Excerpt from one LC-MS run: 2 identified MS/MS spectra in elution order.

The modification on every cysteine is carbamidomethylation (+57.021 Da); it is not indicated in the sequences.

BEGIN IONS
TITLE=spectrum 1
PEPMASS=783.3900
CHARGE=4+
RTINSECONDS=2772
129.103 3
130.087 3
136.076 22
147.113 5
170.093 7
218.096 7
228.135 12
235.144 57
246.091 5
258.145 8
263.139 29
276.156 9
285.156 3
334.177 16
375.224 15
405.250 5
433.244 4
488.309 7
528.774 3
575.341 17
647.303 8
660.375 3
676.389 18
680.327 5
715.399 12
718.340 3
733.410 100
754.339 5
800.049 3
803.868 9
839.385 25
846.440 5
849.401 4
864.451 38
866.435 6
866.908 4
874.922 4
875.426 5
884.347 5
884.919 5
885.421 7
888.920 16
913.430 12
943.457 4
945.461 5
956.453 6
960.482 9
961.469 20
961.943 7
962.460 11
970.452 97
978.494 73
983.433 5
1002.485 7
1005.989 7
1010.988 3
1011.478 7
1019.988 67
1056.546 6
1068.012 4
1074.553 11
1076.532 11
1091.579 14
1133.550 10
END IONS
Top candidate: YVAVNLATSHPHYDEAGNVLNMGTSIVEK picked at isotope +1, very likely
Stretches of unproven order: Y1-V2, N5-L6, A7-H10, P11-E15
Ion assignments:
- 733.410: y(7)+
- 970.452: b(18)++
- 978.494: y(9)+
- 1019.988: b(19)++
- 235.144: a(2)+
- 864.451: y(8)+
- 263.139: b(2)+
- 136.076: imm. Y
- 961.469: y(9)-NH3+
- 676.389: y(6)+
- 575.341: y(5)+
- 334.177: b(3)+
- 375.224: y(3)+
- 1091.579: y(10)+
- 715.399: y(7)-H2O+
- 228.135: int NL
- 913.430: b(17)++
- 1074.553: y(10)-NH3+
- 1076.532: b(20)++
- 1133.550: b(21)++
- 960.482: y(9)-H2O+
- 276.156: y(2)+
- 258.145: y(2)-H2O+
- 647.303: b(18)+++
- 961.943: b(18)-NH3++
- 1011.478: b(19)-NH3++
- 488.309: y(4)+
- 218.096: int NM-CO
- 885.421: b(16)++ iso1
- 1056.546: b(10)+
- 884.919: b(16)++
- 405.250: a(4)+
- 246.091: int NM
- 147.113: y(1)+
- 846.440: y(8)-H2O+
- 680.327: b(19)+++
- 1068.012: b(20)-NH3++
- 433.244: b(4)+
- 849.401: b(15)++
- 129.103: y(1)-H2O+
- 285.156: int AVN
- 660.375: b(6)+
- 130.087: y(1)-NH3+
- 1010.988: b(19)-H2O++
- 528.774: b(10)++

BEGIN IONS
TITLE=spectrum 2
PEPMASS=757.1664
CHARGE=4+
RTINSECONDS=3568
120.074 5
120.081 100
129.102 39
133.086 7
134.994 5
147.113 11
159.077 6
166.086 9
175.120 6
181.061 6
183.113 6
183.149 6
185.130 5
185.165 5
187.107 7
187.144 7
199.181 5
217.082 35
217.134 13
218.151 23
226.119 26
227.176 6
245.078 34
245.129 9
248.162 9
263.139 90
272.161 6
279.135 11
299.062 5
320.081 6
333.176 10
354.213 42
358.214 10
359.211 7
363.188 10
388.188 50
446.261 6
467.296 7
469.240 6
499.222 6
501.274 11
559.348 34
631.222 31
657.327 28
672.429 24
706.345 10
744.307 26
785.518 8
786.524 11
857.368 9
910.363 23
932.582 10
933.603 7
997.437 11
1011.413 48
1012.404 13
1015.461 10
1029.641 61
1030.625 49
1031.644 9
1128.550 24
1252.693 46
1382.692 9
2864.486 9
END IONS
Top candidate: DEDDGVILSAIVSTDPQKLPFLLILDAK, near certain
Stretches of unproven order: D1-E2, D3-V6, L8-A10, V12-L19
Ion assignments:
- 120.081: imm. F
- 1029.641: y(9)+
- 354.213: int PQK
- 129.102: y(1)-H2O+
- 217.082: a(2)+
- 245.078: b(2)+
- 559.348: y(5)+
- 631.222: b(6)+
- 744.307: b(7)+
- 672.429: y(6)+
- 1128.550: b(11)+
- 218.151: y(2)+
- 147.113: y(1)+
- 997.437: b(10)-H2O+
- 358.214: int LPF
- 1015.461: b(10)+
- 932.582: y(8)+
- 333.176: y(3)+
- 785.518: y(7)+
- 467.296: int PQKL
- 272.161: int LSA
- 469.240: int DPQK
- 446.261: y(4)+

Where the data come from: organism=Homo sapiens. Digested with trypsin. Peptide fragmentation: HCD.